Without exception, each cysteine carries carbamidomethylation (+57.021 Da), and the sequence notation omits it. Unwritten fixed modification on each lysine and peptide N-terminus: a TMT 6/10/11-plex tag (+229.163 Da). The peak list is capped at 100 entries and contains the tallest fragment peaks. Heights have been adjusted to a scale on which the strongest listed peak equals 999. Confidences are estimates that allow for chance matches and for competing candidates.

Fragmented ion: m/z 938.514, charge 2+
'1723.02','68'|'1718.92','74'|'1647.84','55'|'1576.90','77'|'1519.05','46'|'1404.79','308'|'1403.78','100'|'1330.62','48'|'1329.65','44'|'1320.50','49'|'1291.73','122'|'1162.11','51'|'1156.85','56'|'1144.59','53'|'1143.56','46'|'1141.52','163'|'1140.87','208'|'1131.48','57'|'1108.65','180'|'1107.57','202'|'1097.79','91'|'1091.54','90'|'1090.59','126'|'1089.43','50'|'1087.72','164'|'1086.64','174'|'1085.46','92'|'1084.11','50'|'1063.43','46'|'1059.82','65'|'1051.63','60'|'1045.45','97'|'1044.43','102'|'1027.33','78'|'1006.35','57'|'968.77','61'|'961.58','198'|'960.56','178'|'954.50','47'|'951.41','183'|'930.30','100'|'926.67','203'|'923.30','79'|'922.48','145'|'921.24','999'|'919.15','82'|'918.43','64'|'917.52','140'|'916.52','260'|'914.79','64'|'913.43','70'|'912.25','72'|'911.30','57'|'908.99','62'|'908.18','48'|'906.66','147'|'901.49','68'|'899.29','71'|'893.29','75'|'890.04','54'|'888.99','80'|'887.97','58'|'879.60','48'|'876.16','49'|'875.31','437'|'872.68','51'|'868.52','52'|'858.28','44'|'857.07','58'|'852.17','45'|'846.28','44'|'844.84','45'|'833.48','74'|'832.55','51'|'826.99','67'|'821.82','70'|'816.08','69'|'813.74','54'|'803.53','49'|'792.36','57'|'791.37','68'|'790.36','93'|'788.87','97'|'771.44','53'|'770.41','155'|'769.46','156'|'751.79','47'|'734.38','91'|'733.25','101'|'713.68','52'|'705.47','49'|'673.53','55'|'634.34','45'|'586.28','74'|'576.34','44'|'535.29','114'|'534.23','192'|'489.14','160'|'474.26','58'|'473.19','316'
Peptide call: AGDLFVQFPPSELAR
Match confidence: 99%
Formula: C84[13C]4H135N20[15N]O24; Bond coverage: 6 of 14; Source protein: TBC1 domain family member 20 (TBC1D20, Q96BZ9); Organism: Homo sapiens; Stretches of unproven order: A1-D3, P9-R15
Ion assignments:
769.46,y7+
916.52,y8+ +F
1044.43,y9+ +Q
1143.56,y10+ +V
1403.78,y12+ +LF
473.19,b3+ +AGD
586.28,b4+ +L
832.55,b6+ +FV
960.56,b7+ +Q
1107.57,b8+ +F
1090.59,b8-NH3+
705.47,a5+
474.26,b3+ iso1
917.52,y8+ iso1
1091.54,b8-NH3+ iso1
1108.65,b8+ iso1

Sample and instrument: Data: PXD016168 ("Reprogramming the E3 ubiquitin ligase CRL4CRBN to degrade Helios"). Source species: Homo sapiens. Sample conditions: run type: fraction series; strain: Jurkat; material: cells; health: T-cell acute lymphoblastic leukemia cell line; time: 4 hours; tmt channels: vehicle (DMSO) x3, ALV1 1 µM, ALV2 1 µM; fraction: 7. Proteolysis was carried out with trypsin. Fragmentation: CID; instrument: Orbitrap Fusion Lumos. The fragment scans are low resolution (about ±0.5 m/z).